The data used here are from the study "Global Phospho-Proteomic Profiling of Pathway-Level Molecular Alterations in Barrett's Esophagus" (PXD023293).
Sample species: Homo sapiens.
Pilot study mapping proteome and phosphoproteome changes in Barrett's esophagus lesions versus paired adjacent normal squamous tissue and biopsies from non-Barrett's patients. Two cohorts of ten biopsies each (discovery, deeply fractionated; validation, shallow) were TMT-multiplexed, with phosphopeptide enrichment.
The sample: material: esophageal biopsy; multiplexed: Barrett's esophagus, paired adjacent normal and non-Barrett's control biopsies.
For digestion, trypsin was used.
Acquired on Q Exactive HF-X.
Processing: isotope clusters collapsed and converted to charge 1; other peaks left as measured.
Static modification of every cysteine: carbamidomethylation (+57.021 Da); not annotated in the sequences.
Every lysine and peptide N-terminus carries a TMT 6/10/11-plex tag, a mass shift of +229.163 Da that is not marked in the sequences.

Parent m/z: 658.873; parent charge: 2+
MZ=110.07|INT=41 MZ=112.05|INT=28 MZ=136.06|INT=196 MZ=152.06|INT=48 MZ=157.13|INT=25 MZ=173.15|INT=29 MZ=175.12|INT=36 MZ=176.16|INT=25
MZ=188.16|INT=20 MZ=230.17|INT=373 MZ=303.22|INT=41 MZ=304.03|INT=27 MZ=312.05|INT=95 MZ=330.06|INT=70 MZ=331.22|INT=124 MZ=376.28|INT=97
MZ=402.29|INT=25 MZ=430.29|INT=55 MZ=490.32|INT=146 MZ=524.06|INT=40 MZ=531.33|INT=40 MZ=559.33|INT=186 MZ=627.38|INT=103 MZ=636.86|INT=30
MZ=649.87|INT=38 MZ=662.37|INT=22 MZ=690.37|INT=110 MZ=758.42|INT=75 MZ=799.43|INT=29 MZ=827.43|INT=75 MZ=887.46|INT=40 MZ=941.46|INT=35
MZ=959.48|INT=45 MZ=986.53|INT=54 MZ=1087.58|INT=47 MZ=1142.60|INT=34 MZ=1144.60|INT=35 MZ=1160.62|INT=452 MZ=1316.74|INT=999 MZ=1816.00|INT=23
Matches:
- TVEMHNK - 99%
Mods: only the fixed ones
Backbone bonds with an ion: 6 of 6
From protein: Hexokinase-1 (HK1, P19367)
Neutral mass: 1315.731 Da
Order taken from the database: none
Explained peaks:
MZ=110.07|INT=41[Imm-H] MZ=112.05|INT=28[?] MZ=136.06|INT=196[?] MZ=152.06|INT=48[?] MZ=157.13|INT=25[?] MZ=173.15|INT=29[?] MZ=175.12|INT=36[?] MZ=176.16|INT=25[?]
MZ=188.16|INT=20[?] MZ=230.17|INT=373[intact tag] MZ=303.22|INT=41[a1] MZ=304.03|INT=27[?] MZ=312.05|INT=95[?] MZ=330.06|INT=70[?] MZ=331.22|INT=124[b1] MZ=376.28|INT=97[y1]
MZ=402.29|INT=25[a2] MZ=430.29|INT=55[b2] MZ=490.32|INT=146[y2] MZ=524.06|INT=40[?] MZ=531.33|INT=40[a3] MZ=559.33|INT=186[b3] MZ=627.38|INT=103[y3] MZ=636.86|INT=30[?]
MZ=649.87|INT=38[precursor-H2O^2] MZ=662.37|INT=22[a4] MZ=690.37|INT=110[b4] MZ=758.42|INT=75[y4] MZ=799.43|INT=29[a5] MZ=827.43|INT=75[b5] MZ=887.46|INT=40[y5] MZ=941.46|INT=35[b6]
MZ=959.48|INT=45[?] MZ=986.53|INT=54[y6] MZ=1087.58|INT=47[?] MZ=1142.60|INT=34[?] MZ=1144.60|INT=35[?] MZ=1160.62|INT=452[?] MZ=1316.74|INT=999[precursor] MZ=1816.00|INT=23[?]